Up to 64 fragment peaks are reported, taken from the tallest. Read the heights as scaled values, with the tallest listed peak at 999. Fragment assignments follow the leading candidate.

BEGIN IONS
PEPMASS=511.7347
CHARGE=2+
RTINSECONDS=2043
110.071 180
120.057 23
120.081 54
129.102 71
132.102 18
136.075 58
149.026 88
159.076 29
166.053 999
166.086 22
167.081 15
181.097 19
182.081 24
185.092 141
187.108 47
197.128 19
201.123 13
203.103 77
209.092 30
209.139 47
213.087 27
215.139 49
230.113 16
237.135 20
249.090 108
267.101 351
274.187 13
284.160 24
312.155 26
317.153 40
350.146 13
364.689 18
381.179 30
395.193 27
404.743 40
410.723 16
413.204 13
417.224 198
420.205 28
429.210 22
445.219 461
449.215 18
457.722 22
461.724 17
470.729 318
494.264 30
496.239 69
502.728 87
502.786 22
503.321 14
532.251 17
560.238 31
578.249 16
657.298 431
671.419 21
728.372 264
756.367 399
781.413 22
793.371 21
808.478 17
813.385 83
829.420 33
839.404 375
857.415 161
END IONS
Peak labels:
166.05: y1+ +M[+15.9949]
267.10: y2+ +T
578.25: y5+ +PDV
209.09: b2+ +[-17.0265]-QP
445.22: b4+ +VH
657.30: b6+ +PD
756.37: b7+ +V
857.42: b8+ +T
429.21: b8++
203.10: y2-CH4SO+
249.09: y2-H2O+
560.24: y5-H2O+
839.40: b8-H2O+
420.21: b8-H2O++
181.10: a2+
417.22: a4+
728.37: a7+
829.42: a8+
502.73: p-H2O++
185.09: internal PD-CO
197.13: internal PV
201.12: internal VT
209.14: internal VH-CO
213.09: internal PD
237.14: internal VH
312.16: internal PDV
350.15: internal HPD
413.20: internal PDVT
449.22: internal VHPD
110.07: H immonium
Assignment: [-17.0265]-QPVHPDVTM[+15.9949]
Probability correct: 0.99
PTMs: cyclisation to pyroglutamate on the N-terminus and oxidation on M9
Chemical formula: C44H67N11O15S
Monoisotopic mass: 1021.4539 Da
Precursor mass error: +0.9 ppm
Explained intensity: 77%
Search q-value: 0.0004
Protein's organism: Homo sapiens
Measured neutral mass: 1021.455 Da
Order not fixed by the main ion series: Q1-P2, V3-H4, P5-D6

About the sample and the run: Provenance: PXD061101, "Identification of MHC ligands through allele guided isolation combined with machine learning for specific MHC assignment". Taxon: Homo sapiens. Conditions of this sample: strain: LP-1; material: cell line MHC class I immunopeptides; extract: 50% acetonitrile C18 elution. The samples were not digested with a protease. Spectra were acquired by HCD fragmentation; the instrument was Q Exactive.